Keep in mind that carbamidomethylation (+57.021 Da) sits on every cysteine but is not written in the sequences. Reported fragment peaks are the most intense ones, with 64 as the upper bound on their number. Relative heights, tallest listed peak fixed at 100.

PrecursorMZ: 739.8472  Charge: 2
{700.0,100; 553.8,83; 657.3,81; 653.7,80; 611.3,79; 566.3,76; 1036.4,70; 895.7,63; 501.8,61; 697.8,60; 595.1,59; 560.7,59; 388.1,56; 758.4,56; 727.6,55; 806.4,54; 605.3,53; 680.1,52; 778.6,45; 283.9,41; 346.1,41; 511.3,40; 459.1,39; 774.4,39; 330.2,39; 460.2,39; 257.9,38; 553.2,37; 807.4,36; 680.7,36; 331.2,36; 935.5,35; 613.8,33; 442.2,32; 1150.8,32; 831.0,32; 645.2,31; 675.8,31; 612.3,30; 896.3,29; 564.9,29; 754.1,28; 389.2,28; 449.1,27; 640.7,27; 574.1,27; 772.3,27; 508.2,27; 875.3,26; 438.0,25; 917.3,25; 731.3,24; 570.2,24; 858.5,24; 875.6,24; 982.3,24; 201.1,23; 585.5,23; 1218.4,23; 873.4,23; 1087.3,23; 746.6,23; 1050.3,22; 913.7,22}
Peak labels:
m/z 605.3: y5
m/z 806.4: y7
m/z 935.5: y8
m/z 1036.4: y9
m/z 201.1: b2
m/z 330.2: b3
m/z 807.4: y7 M+1
Peptide call: EAELTESNSELEK
Chance of being right: 99%
Other candidates: none in contention
Formula: C60H99N15O28
Precursor mass error: +1.0 ppm
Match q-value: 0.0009
Source protein: Chromosome segregation ATPase-like protein (Tery_1497, Q115P0)
Stretches of unproven order: E1-A2, S7-N8, S9-K13

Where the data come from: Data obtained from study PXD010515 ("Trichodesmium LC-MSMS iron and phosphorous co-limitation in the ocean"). The sample comes from Trichodesmium erythraeum IMS101. Experimental condition: strain: IMS101. Proteins were proteolysed with trypsin. What were the spectra measured on? Orbitrap Fusion. Expect fragment mass errors of up to 0.5 m/z.